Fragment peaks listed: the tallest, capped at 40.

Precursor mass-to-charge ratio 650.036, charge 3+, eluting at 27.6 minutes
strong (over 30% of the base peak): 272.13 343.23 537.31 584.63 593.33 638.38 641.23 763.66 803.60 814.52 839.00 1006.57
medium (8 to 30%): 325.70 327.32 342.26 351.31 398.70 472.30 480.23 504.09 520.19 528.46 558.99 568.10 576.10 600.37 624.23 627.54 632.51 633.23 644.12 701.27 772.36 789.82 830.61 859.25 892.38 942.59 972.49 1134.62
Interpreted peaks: 272.13 [y2], 343.23 [y3], 480.23 [y4], 537.31 [y5], 325.70 [y6^2+], 763.66 [y7], 892.38 [y8], 1006.57 [y9], 504.09 [y9^2+], 1134.62 [y10], 568.10 [y10^2+], 624.23 [y11^2+], 472.30 [b2], 600.37 [b3], 351.31 [b4^2+], 814.52 [b5], 942.59 [b6], 593.33 [b8^2+], 803.60 [b12^2+], 839.00 [b13^2+], 644.12 [precursor-18^3+]
Best hit: K(tmt)NQTLQNEILGHAPR (0.90) / (tmt)-KNQTLQNEILGHAPR (0.10)
PTMs: a TMT 6/10/11-plex tag on K1
Elemental formula: C81[13C]4H143N26[15N]O25
Explained intensity: 66%
Cleavages seen: 12 of 14
Protein: Spectrin beta chain, erythrocytic (Sptb, P15508)
Residues: 1511-1525
Species: Mus musculus
Neutral mass: 1947.086 Da
Residues the ladder does not order: K1-N2, P14-R15

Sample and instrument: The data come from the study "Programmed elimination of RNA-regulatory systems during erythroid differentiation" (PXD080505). The study covers Homo sapiens and Mus musculus. The study asks how the CTLH (GID) ubiquitin ligase complex, directed by YPEL5, eliminates RNA-regulatory proteins during late erythropoiesis. These runs are the 12 basic reversed-phase fractions of one TMT-multiplexed proteomics experiment on sorted blood reticulocytes, apparently comparing mice deficient in UBE2H or MAEA (CTLH pathway components) with controls. Sample conditions: material: sorted blood reticulocytes; method: TMT multiplexed, SPS-MS3 with FAIMS; fraction: BPRP fraction 02. Protease: trypsin. MS2 fragmentation method: CID. Fragment masses are of low resolution, good to about 0.5 m/z.